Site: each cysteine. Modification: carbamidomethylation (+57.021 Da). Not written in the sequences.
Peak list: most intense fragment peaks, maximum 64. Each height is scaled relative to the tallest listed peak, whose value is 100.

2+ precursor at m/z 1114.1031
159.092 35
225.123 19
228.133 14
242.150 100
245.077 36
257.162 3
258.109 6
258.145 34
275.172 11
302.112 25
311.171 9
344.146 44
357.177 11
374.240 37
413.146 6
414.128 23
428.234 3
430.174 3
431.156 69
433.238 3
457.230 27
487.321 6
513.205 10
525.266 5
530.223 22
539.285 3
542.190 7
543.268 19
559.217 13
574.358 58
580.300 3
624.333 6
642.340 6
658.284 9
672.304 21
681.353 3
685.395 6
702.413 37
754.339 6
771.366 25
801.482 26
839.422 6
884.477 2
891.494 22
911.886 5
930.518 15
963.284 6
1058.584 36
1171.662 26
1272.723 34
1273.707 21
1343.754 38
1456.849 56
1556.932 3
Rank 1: LQWDEVLATLQEVQSIVQK
Confidence in the match: very strong
Elemental formula: C100H163N25O32
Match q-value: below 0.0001
Precursor neutral mass: 2226.192 Da
Residues the ladder does not order: L1-Q2, D4-E5, Q18-K19
Peak identities: y2 275.172, y3 374.240, y4 487.321, y5 574.358, y6 702.413, y7 801.482, y8 930.518, y9 1058.584, y10 1171.662, y11 1272.723, y12 1343.754, y13 1456.849, b2 242.150, b3 428.234, b5 672.304, b6 771.366, y2-H2O 257.162, y2-NH3 258.145, y6-NH3 685.395, y16-H2O 2+ 891.494, b2-NH3 225.123, b6-NH3 754.339, int. VQ 228.133, int. DE 245.077, int. QE 258.109, int. WD 302.112, int. DEV 344.146, int. QEV 357.177, int. WDE-H2O 413.146, int. QWD 430.174, int. WDE 431.156, int. DEVL 457.230, int. WDEV 530.223, int. QWDE 559.217, immonium W 159.092

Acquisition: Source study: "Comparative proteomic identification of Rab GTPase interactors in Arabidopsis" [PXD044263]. The sample was obtained from Arabidopsis thaliana. Sample conditions: strain: Col-0; material: roots; treatment: naphthyl acetic acid; dose: 5 µM; time: 3 days after treatment (17 days growth); medium: 0.3x Murashige and Skoog, 1% sucrose, liquid; extract: anti-GFP co-immunoprecipitation of crosslinked microsomes. Proteolysis was carried out with trypsin. Data acquired on Q Exactive.